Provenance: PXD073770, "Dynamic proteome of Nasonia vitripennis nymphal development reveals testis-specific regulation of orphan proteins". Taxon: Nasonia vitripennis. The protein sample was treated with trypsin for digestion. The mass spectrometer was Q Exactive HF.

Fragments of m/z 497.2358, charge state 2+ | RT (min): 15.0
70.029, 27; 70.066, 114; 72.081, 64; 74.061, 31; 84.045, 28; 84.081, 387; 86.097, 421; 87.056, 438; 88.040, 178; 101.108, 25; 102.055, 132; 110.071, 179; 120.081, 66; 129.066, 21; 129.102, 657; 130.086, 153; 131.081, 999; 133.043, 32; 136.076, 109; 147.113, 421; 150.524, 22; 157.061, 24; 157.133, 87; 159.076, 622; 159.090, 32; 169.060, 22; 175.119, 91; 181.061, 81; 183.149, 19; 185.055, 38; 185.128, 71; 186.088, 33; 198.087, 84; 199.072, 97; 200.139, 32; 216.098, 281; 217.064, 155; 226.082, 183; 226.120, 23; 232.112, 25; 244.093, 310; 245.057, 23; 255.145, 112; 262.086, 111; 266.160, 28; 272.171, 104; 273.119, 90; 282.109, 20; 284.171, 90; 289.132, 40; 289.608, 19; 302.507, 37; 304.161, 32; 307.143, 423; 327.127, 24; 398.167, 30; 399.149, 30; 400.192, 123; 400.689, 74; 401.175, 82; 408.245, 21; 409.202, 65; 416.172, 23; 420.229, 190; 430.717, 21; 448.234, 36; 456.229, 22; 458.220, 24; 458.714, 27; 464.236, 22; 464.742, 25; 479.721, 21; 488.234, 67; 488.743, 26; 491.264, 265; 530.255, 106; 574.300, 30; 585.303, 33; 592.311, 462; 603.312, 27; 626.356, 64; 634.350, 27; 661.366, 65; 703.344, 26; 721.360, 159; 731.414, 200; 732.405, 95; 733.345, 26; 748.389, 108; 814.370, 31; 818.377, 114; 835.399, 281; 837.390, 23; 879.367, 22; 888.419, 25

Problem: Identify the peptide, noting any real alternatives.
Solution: SANETALC[Carbamidomethyl]K
ID confidence: secure

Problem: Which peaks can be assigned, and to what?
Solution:
74.061	imm T
84.045	imm E-H2O
84.081	imm K-NH3
86.097	imm L/I
87.056	imm N
101.108	imm K
102.055	imm E
129.102	y1-H2O
130.086	y1-NH3
131.081	a2
133.043	imm C(cam)
147.113	y1
157.133	internal AL-CO
159.076	b2
185.128	internal AL
186.088	internal AN
216.098	internal NE-CO
226.082	internal NE-H2O
244.093	internal NE
273.119	b3
289.132	y2-H2O
307.143	y2
420.229	y3
488.234	p-H2O++
491.264	y4
574.300	y5-H2O
592.311	y5
703.344	y6-H2O
721.360	y6
818.377	y7-NH3
835.399	y7
888.419	y8-H2O

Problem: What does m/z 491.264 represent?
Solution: Identity of m/z 491.264: y4 - the last 4 residues (ALCK), charge 1+.

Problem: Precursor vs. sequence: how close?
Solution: Theoretical m/z 497.2371; mass error -2.7 ppm.